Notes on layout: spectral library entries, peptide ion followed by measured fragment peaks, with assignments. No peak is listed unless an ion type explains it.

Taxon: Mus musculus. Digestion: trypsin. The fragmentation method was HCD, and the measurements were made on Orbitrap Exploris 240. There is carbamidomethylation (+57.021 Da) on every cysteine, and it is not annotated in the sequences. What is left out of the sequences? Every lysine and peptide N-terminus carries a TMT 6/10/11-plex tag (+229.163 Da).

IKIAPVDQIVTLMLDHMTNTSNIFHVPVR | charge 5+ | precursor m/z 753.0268
110.07 (311) = imm H
120.08 (162) = imm F
175.12 (97) = y1
209.14 (41) = internal HV-CO
230.17 (59) = intact tag
237.13 (47) = internal HV
253.09 (59) = internal DH
285.13 (64) = internal FH
304.19 (46) = y5²⁺
312.15 (55) = internal PVD
350.76 (68) = b2²⁺
354.21 (69) = y3-NH3
371.24 (360) = y3
377.72 (58) = y6²⁺
407.30 (101) = b3²⁺
442.82 (362) = b4²⁺
470.31 (204) = y4
540.88 (230) = b6²⁺
598.39 (637) = b7²⁺
607.37 (380) = y5
662.42 (1000) = b8²⁺
692.87 (41) = y12²⁺
718.96 (479) = b9²⁺
768.50 (198) = b10²⁺
810.02 (178) = b11-H2O²⁺
810.52 (204) = b11-H2O²⁺ M+1
819.02 (73) = b11²⁺
819.53 (99) = b11²⁺ M+1
826.92 (78) = y14²⁺
884.63 (54) = b4
898.51 (51) = b20³⁺
981.56 (97) = y8
1055.13 (40) = b15²⁺
1068.59 (87) = y9
1169.64 (41) = y10
1323.83 (47) = b8
1384.73 (104) = y12
Probability correct: 99%

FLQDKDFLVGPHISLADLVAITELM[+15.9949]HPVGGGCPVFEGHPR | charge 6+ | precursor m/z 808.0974
110.07 (297) = imm H
120.08 (276) = imm F
133.04 (87) = imm C(cam)
169.13 (260) = internal PV-CO
175.12 (76) = y1
197.13 (63) = internal PV
201.12 (76) = internal IS
230.17 (106) = intact tag
272.17 (159) = y2
371.68 (45) = y6²⁺
466.25 (228) = y4
469.75 (57) = y8²⁺
595.29 (193) = y5
603.35 (108) = b6²⁺
619.35 (452) = b12³⁺
657.05 (195) = b13³⁺
676.88 (103) = b7²⁺
686.06 (297) = b14³⁺
723.75 (70) = b15³⁺
724.42 (123) = b8-H2O²⁺
742.36 (690) = y6
747.43 (117) = b16³⁺
782.96 (186) = b9²⁺
785.77 (1000) = b17³⁺
811.47 (278) = b10²⁺
823.47 (271) = b18³⁺
841.43 (102) = y7
856.49 (110) = b19³⁺
880.17 (81) = b20³⁺
928.53 (89) = b12²⁺
929.03 (111) = b12²⁺ M+1
938.49 (176) = y8
1178.16 (83) = b17²⁺
1234.70 (57) = b18²⁺
1269.58 (56) = y12
1465.70 (121) = y14
1466.71 (125) = y14 M+1
Probability correct: 99%

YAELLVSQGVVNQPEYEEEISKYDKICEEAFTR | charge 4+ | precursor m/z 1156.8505
136.08 (55) = imm Y
175.12 (102) = y1
214.12 (57) = internal VN
216.10 (133) = internal SQ
227.10 (61) = internal PE
230.17 (178) = intact tag
243.11 (81) = internal NQ
273.12 (232) = internal SQG
285.16 (58) = internal QGV
372.19 (108) = internal VSQG
393.23 (60) = b1
464.27 (81) = b2
494.27 (80) = y4
593.31 (233) = b3
623.31 (79) = y5
691.87 (96) = y9²⁺
692.37 (120) = y9²⁺ M+1
706.40 (650) = b4
819.48 (1000) = b5
912.39 (59) = y7
918.55 (735) = b6
987.57 (70) = b7-H2O
998.83 (132) = y20³⁺
999.16 (292) = y20³⁺ M+1
1005.58 (222) = b7
1115.63 (69) = b8-H2O
1133.64 (75) = b8
1190.66 (234) = b9
1238.64 (51) = y16²⁺
1239.15 (113) = y16²⁺ M+1
1289.73 (112) = b10
1290.73 (119) = b10 M+1
1382.73 (162) = y9
1388.80 (54) = b11
1489.24 (81) = y20-NH3²⁺
1497.74 (400) = y10
1553.27 (59) = y21-NH3²⁺
1618.79 (55) = y22²⁺
1619.29 (157) = y22²⁺ M+1
Probability correct: 99%

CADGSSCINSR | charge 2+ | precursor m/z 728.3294
112.09 (76) = imm R-NH3
133.04 (159) = imm C(cam)
158.09 (65) = y1-NH3
175.12 (300) = y1
202.08 (43) = internal NS
230.17 (425) = intact tag
245.12 (101) = y2-NH3
262.15 (88) = y2
359.17 (141) = y3-NH3
362.21 (160) = a1
376.19 (49) = y3
390.20 (333) = b1
433.24 (64) = a2
461.24 (74) = b2
489.28 (42) = y4
576.26 (589) = b3
633.29 (104) = b4
649.31 (40) = y5
692.32 (39) = a5
702.31 (58) = b5-H2O
719.32 (152) = p-H2O²⁺
720.32 (198) = b5
736.34 (38) = y6
779.35 (52) = a6
789.34 (87) = b6-H2O
807.35 (197) = b6
823.37 (34) = y7
862.39 (46) = y8-H2O
880.39 (1000) = y8
939.39 (138) = a7
949.37 (78) = b7-H2O
967.38 (367) = b7
978.40 (43) = y9-NH3
995.42 (163) = y9
1052.47 (41) = a8
1066.46 (269) = y10
1080.46 (102) = b8
1194.51 (84) = b9
Probability correct: 99%

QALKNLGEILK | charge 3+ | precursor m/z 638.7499
230.17 (1000) = intact tag
358.23 (72) = b1
376.28 (674) = y1
429.27 (107) = b2
450.31 (82) = b4²⁺
489.36 (201) = y2
507.33 (166) = b5²⁺
542.35 (89) = b3
563.87 (80) = b6²⁺
602.44 (114) = y3
633.08 (104) = p-NH3³⁺
656.90 (260) = b8²⁺
713.44 (88) = b9²⁺
769.99 (81) = b10²⁺
779.01 (124) = y10²⁺
788.51 (193) = y5
1015.63 (92) = y7
Probability correct: 99%